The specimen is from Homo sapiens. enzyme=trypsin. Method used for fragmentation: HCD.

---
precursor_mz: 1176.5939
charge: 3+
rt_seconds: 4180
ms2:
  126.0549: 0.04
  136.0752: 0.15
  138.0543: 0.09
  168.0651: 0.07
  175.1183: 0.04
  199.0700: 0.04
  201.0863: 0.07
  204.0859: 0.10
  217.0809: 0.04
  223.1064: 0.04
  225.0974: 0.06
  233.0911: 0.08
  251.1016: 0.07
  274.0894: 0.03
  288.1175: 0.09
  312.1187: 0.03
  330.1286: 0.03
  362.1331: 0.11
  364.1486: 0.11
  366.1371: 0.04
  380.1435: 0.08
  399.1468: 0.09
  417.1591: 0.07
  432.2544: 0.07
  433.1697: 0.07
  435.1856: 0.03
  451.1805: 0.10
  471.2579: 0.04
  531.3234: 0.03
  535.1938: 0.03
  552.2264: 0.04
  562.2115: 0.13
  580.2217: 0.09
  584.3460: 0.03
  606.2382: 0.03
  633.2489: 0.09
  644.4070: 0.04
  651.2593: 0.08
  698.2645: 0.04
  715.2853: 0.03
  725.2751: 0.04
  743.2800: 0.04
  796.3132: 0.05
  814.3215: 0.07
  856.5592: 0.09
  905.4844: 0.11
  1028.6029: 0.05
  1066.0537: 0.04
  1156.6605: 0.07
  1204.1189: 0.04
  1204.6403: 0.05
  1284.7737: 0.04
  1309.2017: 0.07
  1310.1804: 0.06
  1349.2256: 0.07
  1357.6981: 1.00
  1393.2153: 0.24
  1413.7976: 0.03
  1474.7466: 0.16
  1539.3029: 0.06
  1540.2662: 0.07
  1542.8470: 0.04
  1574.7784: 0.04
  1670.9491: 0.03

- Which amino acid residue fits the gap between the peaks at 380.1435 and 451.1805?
  Gap 71.0370: alanine (A), residue mass 71.0371.

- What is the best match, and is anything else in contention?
  - YSEAEYAPPIYIAEMEKEEKQGDVILVSGIR	99%

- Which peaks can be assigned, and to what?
  136.08 (immonium Y) | 175.12 (y1) | 199.07 (int. SE-H2O) | 201.09 (int. EA) | 217.08 (int. SE) | 223.11 (a2) | 233.09 (b2-H2O) | 251.10 (b2) | 288.12 (int. SEA) | 312.12 (int. EAE-H2O) | 330.13 (int. EAE) | 362.13 (b3-H2O) | 364.15 (int. AEY) | 380.14 (b3) | 417.16 (int. SEAE) | 432.25 (y4) | 433.17 (b4-H2O) | 435.19 (int. AEYA) | 451.18 (b4) | 471.26 (int. PPIY) | 531.32 (y5) | 552.23 (a5) | 562.21 (b5-H2O) | 580.22 (b5) | 584.35 (int. PPIYI) | 644.41 (y6) | 715.29 (a6) | 725.28 (b6-H2O) | 743.28 (b6) | 796.31 (b7-H2O) | 814.32 (b7) | 856.56 (y8) | 1028.60 (y10) | 1066.05 (y19++) | 1156.66 (y11) | 1204.12 (y21++) | 1309.20 (y23++) | 1413.80 (y13) | 1539.30 (y27++) | 1542.85 (y14) | 1670.95 (y15)

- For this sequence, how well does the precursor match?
  Computed m/z 1176.5920, giving +1.6 ppm error.

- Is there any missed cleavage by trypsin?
  missed=2; after K17 and K20.